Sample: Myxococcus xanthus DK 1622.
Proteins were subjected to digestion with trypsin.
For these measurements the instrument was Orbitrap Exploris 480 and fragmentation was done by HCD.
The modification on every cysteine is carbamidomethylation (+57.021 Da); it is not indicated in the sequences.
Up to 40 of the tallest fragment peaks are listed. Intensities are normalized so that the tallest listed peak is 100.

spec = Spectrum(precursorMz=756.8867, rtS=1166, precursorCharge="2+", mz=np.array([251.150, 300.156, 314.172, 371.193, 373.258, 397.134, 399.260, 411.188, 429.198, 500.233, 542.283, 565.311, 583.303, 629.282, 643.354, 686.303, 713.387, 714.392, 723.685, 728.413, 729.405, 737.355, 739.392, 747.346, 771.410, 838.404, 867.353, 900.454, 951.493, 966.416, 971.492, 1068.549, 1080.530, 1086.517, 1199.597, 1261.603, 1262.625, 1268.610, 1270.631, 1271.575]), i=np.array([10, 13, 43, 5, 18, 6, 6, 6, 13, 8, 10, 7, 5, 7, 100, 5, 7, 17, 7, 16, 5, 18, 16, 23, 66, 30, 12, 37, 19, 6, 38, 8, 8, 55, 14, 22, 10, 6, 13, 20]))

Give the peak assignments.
{"y7": 643.354, "y8 +A": 714.392, "y9 +G": 771.410, "y10 +E": 900.454, "y11 +A": 971.492, "y12 +D": 1086.517, "y13 +L": 1199.597, "y14 +A": 1270.631, "b3 +LEA": 314.172, "b5 +LD": 542.283, "internal ALD": 300.156, "internal ALDA": 371.193, "internal EALD": 429.198}

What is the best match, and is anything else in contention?
LEALDAEGAPGGSVAR
Match probability: 99%
Lower-ranked matches: none found

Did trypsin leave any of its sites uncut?
Missed sites: 0.

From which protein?
histidine kinase (MXAN_6964, Q1CWZ4), residues 124 to 139.

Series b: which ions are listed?
b3 and b5.

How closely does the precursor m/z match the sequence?
Computed m/z 756.8863, giving +0.6 ppm error.